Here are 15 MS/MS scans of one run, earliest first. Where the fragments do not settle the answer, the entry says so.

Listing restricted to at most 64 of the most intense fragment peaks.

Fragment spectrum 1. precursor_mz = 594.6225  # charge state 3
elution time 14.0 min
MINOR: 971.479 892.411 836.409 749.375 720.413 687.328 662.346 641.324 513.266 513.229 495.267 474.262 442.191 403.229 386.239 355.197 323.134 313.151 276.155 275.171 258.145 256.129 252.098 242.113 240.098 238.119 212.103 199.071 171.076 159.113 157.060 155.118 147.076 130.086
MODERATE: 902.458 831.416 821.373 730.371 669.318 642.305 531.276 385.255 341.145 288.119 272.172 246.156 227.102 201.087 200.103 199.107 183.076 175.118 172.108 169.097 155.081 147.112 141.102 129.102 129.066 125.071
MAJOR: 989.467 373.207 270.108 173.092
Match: no reliable match

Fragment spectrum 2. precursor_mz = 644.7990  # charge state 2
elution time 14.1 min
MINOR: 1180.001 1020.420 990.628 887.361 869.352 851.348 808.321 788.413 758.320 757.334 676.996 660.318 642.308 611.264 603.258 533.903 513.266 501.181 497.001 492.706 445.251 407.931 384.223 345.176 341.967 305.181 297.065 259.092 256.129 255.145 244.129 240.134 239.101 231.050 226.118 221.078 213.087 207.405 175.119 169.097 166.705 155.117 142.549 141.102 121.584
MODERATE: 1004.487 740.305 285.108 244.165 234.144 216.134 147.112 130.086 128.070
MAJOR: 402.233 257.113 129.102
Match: (+26.02)-EETDKEEPASK (strong, 90%)
Calculated monoisotopic mass: 1287.5830 Da | Mass error: +0.3 ppm | Protein: Lupus La protein (SSB, P05455) | Order taken from the database: E1-E2, T3-D4
Peak identities: 147.112 -> y1 +K; 234.144 -> y2 +S; 305.181 -> y3 +A; 402.233 -> y4 +P; 660.318 -> y6 +EE; 788.413 -> y7 +K; 1004.487 -> y9 +TD; 285.108 -> b2 +(+26.02)-EE; 501.181 -> b4 +TD; 758.320 -> b6 +KE; 887.361 -> b7 +E; 492.706 -> b8++ +P; 129.102 -> y1-H2O; 130.086 -> y1-NH3; 216.134 -> y2-H2O; 384.223 -> y4-H2O; 513.266 -> y5-H2O; 642.308 -> y6-H2O; 611.264 -> b5-H2O; 740.305 -> b6-H2O; 869.352 -> b7-H2O; 128.070 -> a1; 257.113 -> a2; 141.102 -> internal PA-CO; 169.097 -> internal PA; 244.129 -> internal DK; 256.129 -> internal PAS; 259.092 -> internal EE; 345.176 -> internal TDK

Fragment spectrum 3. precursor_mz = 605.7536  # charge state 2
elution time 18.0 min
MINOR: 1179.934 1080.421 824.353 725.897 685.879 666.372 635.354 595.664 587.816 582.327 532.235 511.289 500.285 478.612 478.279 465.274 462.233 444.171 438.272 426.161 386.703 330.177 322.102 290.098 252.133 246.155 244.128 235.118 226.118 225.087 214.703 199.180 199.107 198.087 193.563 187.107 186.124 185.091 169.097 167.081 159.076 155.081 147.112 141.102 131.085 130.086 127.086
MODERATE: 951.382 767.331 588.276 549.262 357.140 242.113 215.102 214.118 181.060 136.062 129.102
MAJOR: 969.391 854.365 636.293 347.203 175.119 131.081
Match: (+26.02)-SQDSMSSDTAR (strong, 85%)
Calculated monoisotopic mass: 1209.4932 Da | Mass error: -0.4 ppm | Protein: DNA replication licensing factor MCM3 (MCM3, P25205) | Order taken from the database: S1-Q2
Peak identities: 175.119 -> y1 +R; 246.155 -> y2 +A; 347.203 -> y3 +T; 462.233 -> y4 +D; 549.262 -> y5 +S; 636.293 -> y6 +S; 767.331 -> y7 +M; 854.365 -> y8 +S; 969.391 -> y9 +D; 242.113 -> b2 +(+26.02)-SQ; 357.140 -> b3 +D; 444.171 -> b4 +S; 330.177 -> y3-NH3; 532.235 -> y5-NH3; 951.382 -> y9-H2O; 1080.421 -> y10-NH3; 225.087 -> b2-NH3; 426.161 -> b4-H2O; 214.118 -> a2; 290.098 -> internal SSD

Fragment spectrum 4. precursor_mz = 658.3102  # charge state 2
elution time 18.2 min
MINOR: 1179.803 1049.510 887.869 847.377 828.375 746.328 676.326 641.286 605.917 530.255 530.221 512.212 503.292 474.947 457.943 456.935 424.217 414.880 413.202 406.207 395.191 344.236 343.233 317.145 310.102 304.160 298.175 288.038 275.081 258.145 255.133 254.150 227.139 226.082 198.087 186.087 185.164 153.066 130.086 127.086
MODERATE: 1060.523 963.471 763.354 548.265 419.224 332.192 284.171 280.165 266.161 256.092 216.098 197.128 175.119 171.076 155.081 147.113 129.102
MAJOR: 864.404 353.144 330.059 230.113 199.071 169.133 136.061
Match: (+26.02)-DGGPVTSQESGQK (strong, 90%)
Calculated monoisotopic mass: 1314.6052 Da | Mass error: +0.5 ppm | Protein: Fanconi anemia group D2 protein (FANCD2, Q9BXW9) | Order taken from the database: D1-G2, G11-Q12
Peak identities: 147.113 -> y1 +K; 332.192 -> y3 +GQ; 419.224 -> y4 +S; 548.265 -> y5 +E; 676.326 -> y6 +Q; 763.354 -> y7 +S; 864.404 -> y8 +T; 963.471 -> y9 +V; 1060.523 -> y10 +P; 199.071 -> b2 +(+26.02)-DG; 256.092 -> b3 +G; 353.144 -> b4 +P; 129.102 -> y1-H2O; 130.086 -> y1-NH3; 258.145 -> y2-NH3; 530.255 -> y5-H2O; 746.328 -> y7-NH3; 847.377 -> y8-NH3; 171.076 -> a2; 127.086 -> internal GP-CO; 155.081 -> internal GP; 169.133 -> internal PV-CO; 186.087 -> internal GQ; 197.128 -> internal PV; 198.087 -> internal SQ-H2O; 216.098 -> internal SQ; 254.150 -> internal GPV; 280.165 -> internal PVT-H2O; 298.175 -> internal PVT; 317.145 -> internal TSQ

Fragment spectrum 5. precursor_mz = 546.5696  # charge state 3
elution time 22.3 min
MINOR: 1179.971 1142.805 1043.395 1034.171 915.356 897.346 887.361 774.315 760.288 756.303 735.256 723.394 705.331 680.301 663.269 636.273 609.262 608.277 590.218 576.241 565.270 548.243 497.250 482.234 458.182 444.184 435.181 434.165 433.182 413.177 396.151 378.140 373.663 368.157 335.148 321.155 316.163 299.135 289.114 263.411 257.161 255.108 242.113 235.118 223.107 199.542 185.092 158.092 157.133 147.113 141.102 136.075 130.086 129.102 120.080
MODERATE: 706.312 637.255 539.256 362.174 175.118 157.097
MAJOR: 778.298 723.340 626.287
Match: (+26.02)-DRDYSDHPSGGSYR (strong, 90%)
Calculated monoisotopic mass: 1636.6866 Da | Mass error: +0.2 ppm | Order taken from the database: D1-D3, G11-Y13
Peak identities: 175.118 -> y1 +R; 482.234 -> y4 +GSY; 539.256 -> y5 +G; 626.287 -> y6 +S; 723.340 -> y7 +P; 362.174 -> y7++; 413.177 -> b3 +(+26.02)-DRD; 576.241 -> b4 +Y; 663.269 -> b5 +S; 778.298 -> b6 +D; 915.356 -> b7 +H; 458.182 -> b7++; 158.092 -> y1-NH3; 321.155 -> y2-NH3; 608.277 -> y6-H2O; 609.262 -> y6-NH3; 705.331 -> y7-H2O; 706.312 -> y7-NH3; 396.151 -> b3-NH3; 760.288 -> b6-H2O; 897.346 -> b7-H2O; 548.243 -> a4; 887.361 -> a7; 157.097 -> internal PS-CO; 185.092 -> internal PS; 235.118 -> internal HP; 242.113 -> internal PSG; 289.114 -> internal SGGS; 299.135 -> internal PSGG; 136.075 -> imm Y

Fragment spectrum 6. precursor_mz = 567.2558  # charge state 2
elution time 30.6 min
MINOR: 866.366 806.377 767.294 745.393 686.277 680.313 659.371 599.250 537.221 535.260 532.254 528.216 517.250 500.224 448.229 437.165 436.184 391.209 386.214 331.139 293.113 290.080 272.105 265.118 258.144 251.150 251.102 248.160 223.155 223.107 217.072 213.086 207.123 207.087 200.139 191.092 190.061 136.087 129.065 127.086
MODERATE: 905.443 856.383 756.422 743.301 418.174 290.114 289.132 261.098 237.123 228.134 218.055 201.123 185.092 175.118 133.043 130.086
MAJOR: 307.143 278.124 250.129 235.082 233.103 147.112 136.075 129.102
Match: (+26.02)-NHLGSYEC(+57.02)K (strong, 90%)
Calculated monoisotopic mass: 1132.4971 Da | Mass error: -0.1 ppm | Protein: Splicing factor 3A subunit 2 (SF3A2, Q15428) | Order taken from the database: N1-H2
Peak identities: 147.112 -> y1 +K; 307.143 -> y2 +C(+57.02); 436.184 -> y3 +E; 599.250 -> y4 +Y; 686.277 -> y5 +S; 743.301 -> y6 +G; 856.383 -> y7 +L; 278.124 -> b2 +(+26.02)-NH; 391.209 -> b3 +L; 448.229 -> b4 +G; 535.260 -> b5 +S; 129.102 -> y1-H2O; 130.086 -> y1-NH3; 289.132 -> y2-H2O; 290.114 -> y2-NH3; 418.174 -> y3-H2O; 261.098 -> b2-NH3; 517.250 -> b5-H2O; 680.313 -> b6-H2O; 250.129 -> a2; 223.107 -> internal SY-CO; 223.155 -> internal HL-CO; 251.102 -> internal SY; 251.150 -> internal HL; 258.144 -> internal LGS; 265.118 -> internal YE-CO; 290.080 -> internal EC(+57.02); 293.113 -> internal YE; 437.165 -> internal GSYE; 133.043 -> imm C(cam); 136.075 -> imm Y

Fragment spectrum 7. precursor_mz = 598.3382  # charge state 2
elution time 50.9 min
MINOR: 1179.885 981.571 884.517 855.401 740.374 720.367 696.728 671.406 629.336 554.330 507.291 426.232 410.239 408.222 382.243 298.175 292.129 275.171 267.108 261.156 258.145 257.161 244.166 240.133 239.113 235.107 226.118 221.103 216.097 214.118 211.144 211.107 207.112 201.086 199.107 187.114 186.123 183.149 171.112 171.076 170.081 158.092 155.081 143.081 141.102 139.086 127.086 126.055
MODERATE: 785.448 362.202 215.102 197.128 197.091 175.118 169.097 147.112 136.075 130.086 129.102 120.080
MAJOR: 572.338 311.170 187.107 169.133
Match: (+26.02)-STPVNVPISQK (strong, 85%)
Calculated monoisotopic mass: 1194.6608 Da | Mass error: +0.8 ppm | Protein: Programmed cell death 6-interacting protein (PDCD6IP, Q8WUM4) | Order taken from the database: S1-T2, P7-I8
Peak identities: 147.112 -> y1 +K; 275.171 -> y2 +Q; 362.202 -> y3 +S; 572.338 -> y5 +PI; 671.406 -> y6 +V; 785.448 -> y7 +N; 884.517 -> y8 +V; 981.571 -> y9 +P; 215.102 -> b2 +(+26.02)-ST; 129.102 -> y1-H2O; 130.086 -> y1-NH3; 257.161 -> y2-H2O; 258.145 -> y2-NH3; 554.330 -> y5-H2O; 197.091 -> b2-H2O; 187.107 -> a2; 298.175 -> internal TPV; 311.170 -> internal PVN; 410.239 -> internal PVNV; 426.232 -> internal PISQ; 507.291 -> internal PVNVP

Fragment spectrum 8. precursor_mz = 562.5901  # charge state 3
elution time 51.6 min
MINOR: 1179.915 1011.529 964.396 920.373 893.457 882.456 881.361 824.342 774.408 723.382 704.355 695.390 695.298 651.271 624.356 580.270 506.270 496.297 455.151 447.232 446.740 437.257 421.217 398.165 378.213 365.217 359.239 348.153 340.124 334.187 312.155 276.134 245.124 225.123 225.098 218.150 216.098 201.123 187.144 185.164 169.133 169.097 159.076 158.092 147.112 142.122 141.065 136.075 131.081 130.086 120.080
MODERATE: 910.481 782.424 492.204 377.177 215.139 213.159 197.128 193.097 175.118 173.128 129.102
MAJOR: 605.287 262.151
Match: (+26.02)-TLHSDDEGTVLDDSR (moderate, 65%)
Peak identities: 175.118 -> y1 +R; 262.151 -> y2 +S; 377.177 -> y3 +D; 492.204 -> y4 +D; 605.287 -> y5 +L; 704.355 -> y6 +V; 378.213 -> b3 +(+26.02)-TLH; 580.270 -> b5 +SD; 695.298 -> b6 +D; 348.153 -> b6++; 824.342 -> b7 +E; 881.361 -> b8 +G; 158.092 -> y1-NH3; 245.124 -> y2-NH3; 447.232 -> b4-H2O; 964.396 -> b9-H2O; 213.159 -> a2; 131.081 -> internal GT-CO; 141.065 -> internal GT-H2O; 159.076 -> internal GT; 173.128 -> internal TV-CO; 201.123 -> internal TV; 225.098 -> internal HS; 340.124 -> internal HSD; 455.151 -> internal HSDD

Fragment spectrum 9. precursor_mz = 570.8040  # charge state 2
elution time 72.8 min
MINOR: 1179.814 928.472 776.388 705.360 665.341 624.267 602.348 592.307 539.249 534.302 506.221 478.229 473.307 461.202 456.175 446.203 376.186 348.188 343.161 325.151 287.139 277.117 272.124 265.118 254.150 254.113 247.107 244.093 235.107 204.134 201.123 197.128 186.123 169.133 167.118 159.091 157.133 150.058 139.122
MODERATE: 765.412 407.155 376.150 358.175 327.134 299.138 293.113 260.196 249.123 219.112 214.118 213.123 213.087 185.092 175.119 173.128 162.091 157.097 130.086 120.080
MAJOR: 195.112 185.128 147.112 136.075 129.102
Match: (+26.02)-VSYYENVIK (strong, 90%)
Calculated monoisotopic mass: 1139.5863 Da | Mass error: +6.3 ppm | Protein: Tyrosine--tRNA ligase, cytoplasmic (YARS1, P54577) | Order taken from the database: V1-S2, N6-V7
Peak identities: 147.112 -> y1 +K; 260.196 -> y2 +I; 473.307 -> y4 +NV; 602.348 -> y5 +E; 765.412 -> y6 +Y; 928.472 -> y7 +Y; 213.123 -> b2 +(+26.02)-VS; 376.186 -> b3 +Y; 539.249 -> b4 +Y; 129.102 -> y1-H2O; 130.086 -> y1-NH3; 195.112 -> b2-H2O; 358.175 -> b3-H2O; 185.128 -> a2; 348.188 -> a3; 325.151 -> internal ENV-H2O; 343.161 -> internal ENV; 407.155 -> internal YEN; 456.175 -> internal YYE; 506.221 -> internal YENV; 136.075 -> imm Y

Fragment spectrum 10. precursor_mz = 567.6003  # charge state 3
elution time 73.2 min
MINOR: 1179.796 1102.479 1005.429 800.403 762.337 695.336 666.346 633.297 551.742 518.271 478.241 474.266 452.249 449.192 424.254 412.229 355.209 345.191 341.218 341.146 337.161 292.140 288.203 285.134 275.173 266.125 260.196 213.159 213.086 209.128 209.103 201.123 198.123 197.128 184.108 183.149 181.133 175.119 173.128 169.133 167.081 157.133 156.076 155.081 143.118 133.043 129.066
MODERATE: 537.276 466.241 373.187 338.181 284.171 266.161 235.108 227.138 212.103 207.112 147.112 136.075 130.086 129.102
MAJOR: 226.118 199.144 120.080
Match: (+26.02)-LSPQFPNEEDSFHK (strong, 85%)
Calculated monoisotopic mass: 1699.7842 Da | Mass error: -3.0 ppm | Protein: Translation initiation factor eIF2B subunit beta (EIF2B2, P49770) | Order taken from the database: L1-S2, P3-Q4, N7-E8, S11-F12
Peak identities: 147.112 -> y1 +K; 284.171 -> y2 +H; 518.271 -> y4 +SF; 633.297 -> y5 +D; 762.337 -> y6 +E; 1005.429 -> y8 +NE; 1102.479 -> y9 +P; 551.742 -> y9++; 227.138 -> b2 +(+26.02)-LS; 452.249 -> b4 +PQ; 129.102 -> y1-H2O; 130.086 -> y1-NH3; 266.161 -> y2-H2O; 209.128 -> b2-H2O; 199.144 -> a2; 424.254 -> a4; 341.146 -> internal PNE; 373.187 -> internal PQF; 120.080 -> imm F

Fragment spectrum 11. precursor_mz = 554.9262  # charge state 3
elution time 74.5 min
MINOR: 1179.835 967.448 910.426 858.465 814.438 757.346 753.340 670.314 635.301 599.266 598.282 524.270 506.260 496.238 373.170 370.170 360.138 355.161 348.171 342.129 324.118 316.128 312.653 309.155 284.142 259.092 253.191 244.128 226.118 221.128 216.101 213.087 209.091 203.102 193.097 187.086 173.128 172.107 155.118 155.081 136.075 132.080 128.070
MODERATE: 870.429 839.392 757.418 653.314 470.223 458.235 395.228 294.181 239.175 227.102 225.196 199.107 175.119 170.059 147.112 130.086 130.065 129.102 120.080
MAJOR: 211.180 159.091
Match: (+26.02)-AEKDEPGAWEETFK (strong, 85%)
Calculated monoisotopic mass: 1661.7573 Da | Mass error: -0.3 ppm | Protein: Neutral alpha-glucosidase AB (GANAB, Q14697) | Order taken from the database: A1-E2, K3-D4
Peak identities: 147.112 -> y1 +K; 294.181 -> y2 +F; 395.228 -> y3 +T; 524.270 -> y4 +E; 653.314 -> y5 +E; 839.392 -> y6 +W; 910.426 -> y7 +A; 967.448 -> y8 +G; 227.102 -> b2 +(+26.02)-AE; 470.223 -> b4 +KD; 599.266 -> b5 +E; 753.340 -> b7 +PG; 129.102 -> y1-H2O; 130.086 -> y1-NH3; 506.260 -> y4-H2O; 635.301 -> y5-H2O; 209.091 -> b2-H2O; 199.107 -> a2; 155.081 -> internal PG; 226.118 -> internal PGA; 244.128 -> internal KD; 259.092 -> internal EE; 316.128 -> internal WE; 324.118 -> internal DEP-H2O; 342.129 -> internal DEP; 355.161 -> internal EPGA; 360.138 -> internal EET; 373.170 -> internal EKD; 120.080 -> imm F; 159.091 -> imm W

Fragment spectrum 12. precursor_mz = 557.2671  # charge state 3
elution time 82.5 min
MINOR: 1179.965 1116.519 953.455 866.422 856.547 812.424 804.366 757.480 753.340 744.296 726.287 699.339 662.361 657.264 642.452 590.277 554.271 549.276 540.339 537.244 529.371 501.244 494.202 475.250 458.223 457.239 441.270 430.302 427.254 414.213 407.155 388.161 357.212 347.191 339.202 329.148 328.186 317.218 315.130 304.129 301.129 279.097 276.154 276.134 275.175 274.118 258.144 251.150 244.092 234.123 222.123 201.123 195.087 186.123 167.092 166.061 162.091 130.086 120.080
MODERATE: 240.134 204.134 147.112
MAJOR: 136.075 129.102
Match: (+26.02)-NYLHYSLYDQAEK (strong, 85%)
Calculated monoisotopic mass: 1668.7784 Da | Mass error: +0.6 ppm | Protein: 26S proteasome non-ATPase regulatory subunit 3 (PSMD3, O43242) | Order taken from the database: N1-Y2, L3-H4
Peak identities: 147.112 -> y1 +K; 276.154 -> y2 +E; 347.191 -> y3 +A; 475.250 -> y4 +Q; 590.277 -> y5 +D; 753.340 -> y6 +Y; 866.422 -> y7 +L; 953.455 -> y8 +S; 1116.519 -> y9 +Y; 304.129 -> b2 +(+26.02)-NY; 554.271 -> b4 +LH; 804.366 -> b6 +YS; 129.102 -> y1-H2O; 130.086 -> y1-NH3; 258.144 -> y2-H2O; 457.239 -> y4-H2O; 458.223 -> y4-NH3; 537.244 -> b4-NH3; 276.134 -> a2; 201.123 -> internal SL; 244.092 -> internal DQ; 251.150 -> internal LH; 279.097 -> internal YD; 301.129 -> internal HY; 315.130 -> internal DQA; 388.161 -> internal HYS; 407.155 -> internal YDQ; 414.213 -> internal YLH; 501.244 -> internal LHYS; 136.075 -> imm Y

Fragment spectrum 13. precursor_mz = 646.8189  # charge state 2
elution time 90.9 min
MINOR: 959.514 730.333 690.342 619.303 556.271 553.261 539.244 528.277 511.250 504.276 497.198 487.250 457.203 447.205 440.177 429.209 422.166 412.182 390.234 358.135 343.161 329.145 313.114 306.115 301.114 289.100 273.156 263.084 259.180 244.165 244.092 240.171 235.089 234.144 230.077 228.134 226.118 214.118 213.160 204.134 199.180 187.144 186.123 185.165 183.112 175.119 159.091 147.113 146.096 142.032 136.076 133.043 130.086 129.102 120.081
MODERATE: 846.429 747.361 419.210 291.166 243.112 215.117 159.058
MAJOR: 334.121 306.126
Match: (+26.02)-C(+57.02)FIVGADNVGSK (strong, 90%)
Calculated monoisotopic mass: 1291.6231 Da | Mass error: +0.1 ppm | Order taken from the database: C1-F2
Peak identities: 147.113 -> y1 +K; 234.144 -> y2 +S; 291.166 -> y3 +G; 390.234 -> y4 +V; 504.276 -> y5 +N; 619.303 -> y6 +D; 690.342 -> y7 +A; 747.361 -> y8 +G; 846.429 -> y9 +V; 959.514 -> y10 +I; 334.121 -> b2 +(+26.02)-C(+57.02)F; 447.205 -> b3 +I; 129.102 -> y1-H2O; 130.086 -> y1-NH3; 273.156 -> y3-H2O; 487.250 -> y5-NH3; 730.333 -> y8-NH3; 159.058 -> a1; 306.126 -> a2; 419.210 -> a3; 185.165 -> internal IV-CO; 186.123 -> internal NV-CO; 213.160 -> internal IV; 214.118 -> internal NV; 228.134 -> internal VGA; 230.077 -> internal DN; 244.092 -> internal GAD; 301.114 -> internal ADN; 329.145 -> internal DNV; 343.161 -> internal VGAD; 358.135 -> internal GADN; 120.081 -> imm F; 133.043 -> imm C(cam)

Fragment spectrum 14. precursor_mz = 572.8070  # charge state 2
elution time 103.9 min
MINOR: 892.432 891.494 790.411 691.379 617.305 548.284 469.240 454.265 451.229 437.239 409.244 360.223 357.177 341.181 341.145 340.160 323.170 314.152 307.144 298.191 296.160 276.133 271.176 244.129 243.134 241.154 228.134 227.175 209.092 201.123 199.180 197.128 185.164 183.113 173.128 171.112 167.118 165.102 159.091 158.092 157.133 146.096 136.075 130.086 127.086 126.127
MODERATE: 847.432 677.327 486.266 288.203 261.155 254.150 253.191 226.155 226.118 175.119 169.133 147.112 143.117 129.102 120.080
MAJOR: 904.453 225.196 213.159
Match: (+26.02)-TLGGLEMELR (moderate, 80%)
Peak identities: 175.119 -> y1 +R; 288.203 -> y2 +L; 548.284 -> y4 +ME; 677.327 -> y5 +E; 790.411 -> y6 +L; 847.432 -> y7 +G; 904.453 -> y8 +G; 241.154 -> b2 +(+26.02)-TL; 158.092 -> y1-NH3; 271.176 -> y2-NH3; 213.159 -> a2; 228.134 -> internal LGG; 357.177 -> internal GGLE

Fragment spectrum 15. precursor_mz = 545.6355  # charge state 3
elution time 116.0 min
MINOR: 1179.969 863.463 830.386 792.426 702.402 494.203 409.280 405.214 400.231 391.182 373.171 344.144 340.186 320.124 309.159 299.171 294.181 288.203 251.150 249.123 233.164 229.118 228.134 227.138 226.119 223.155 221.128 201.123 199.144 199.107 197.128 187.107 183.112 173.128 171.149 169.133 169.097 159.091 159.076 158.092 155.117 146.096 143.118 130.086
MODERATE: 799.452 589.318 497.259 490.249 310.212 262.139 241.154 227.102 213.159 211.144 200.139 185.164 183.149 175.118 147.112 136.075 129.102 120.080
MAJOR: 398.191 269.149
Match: (+26.02)-IEEVPELPLVVEDK (strong, 90%)
Calculated monoisotopic mass: 1633.8815 Da | Mass error: +2.0 ppm | Protein: Large ribosomal subunit protein uL4 (RPL4, P36578) | Order taken from the database: I1-E2, P5-L7
Peak identities: 147.112 -> y1 +K; 262.139 -> y2 +D; 391.182 -> y3 +E; 490.249 -> y4 +V; 589.318 -> y5 +V; 702.402 -> y6 +L; 799.452 -> y7 +P; 400.231 -> y7++; 269.149 -> b2 +(+26.02)-IE; 398.191 -> b3 +E; 497.259 -> b4 +V; 129.102 -> y1-H2O; 130.086 -> y1-NH3; 373.171 -> y3-H2O; 241.154 -> a2; 310.212 -> internal PLV; 340.186 -> internal PEL; 344.144 -> internal VED; 409.280 -> internal PLVV

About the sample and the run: Species sampled: Homo sapiens. Sample details: strain: OCI-AML5; material: cells. The protease used was trypsin. Instrument = Q Exactive HF; fragmentation = HCD.